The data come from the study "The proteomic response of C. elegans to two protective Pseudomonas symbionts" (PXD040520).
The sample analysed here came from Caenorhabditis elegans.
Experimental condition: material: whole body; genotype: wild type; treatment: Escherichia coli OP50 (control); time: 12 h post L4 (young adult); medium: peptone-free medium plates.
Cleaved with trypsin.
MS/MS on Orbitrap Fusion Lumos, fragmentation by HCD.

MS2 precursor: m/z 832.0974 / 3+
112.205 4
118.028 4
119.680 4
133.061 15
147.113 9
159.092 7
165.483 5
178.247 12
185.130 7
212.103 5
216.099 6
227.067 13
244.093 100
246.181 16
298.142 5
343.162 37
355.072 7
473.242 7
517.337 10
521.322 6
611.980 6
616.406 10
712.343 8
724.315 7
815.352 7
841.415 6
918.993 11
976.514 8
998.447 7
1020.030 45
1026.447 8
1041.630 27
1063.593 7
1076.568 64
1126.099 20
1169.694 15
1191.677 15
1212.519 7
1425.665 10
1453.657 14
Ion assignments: y1 (147.113); y2 (246.181); y5 (517.337); y6 (616.406); y10 (1041.630); y10^2+ (521.322); y12 (1169.694); y19^2+ (976.514); y20^2+ (1020.030); y21^2+ (1076.568); y22^2+ (1126.099); b2 (244.093); b3 (343.162); b10 (1026.447); b11 (1212.519); b14 (1453.657); b2-NH3 (227.067); a2 (216.099); a10 (998.447); a14 (1425.665); int(AI) (185.130); int(PN) (212.103); imm(W) (159.092)
Match: DQVISDTGTSWLGAPNTIVSAIVK plus a sodium ion in place of a proton (+21.982 Da), site not determined
Reliability: good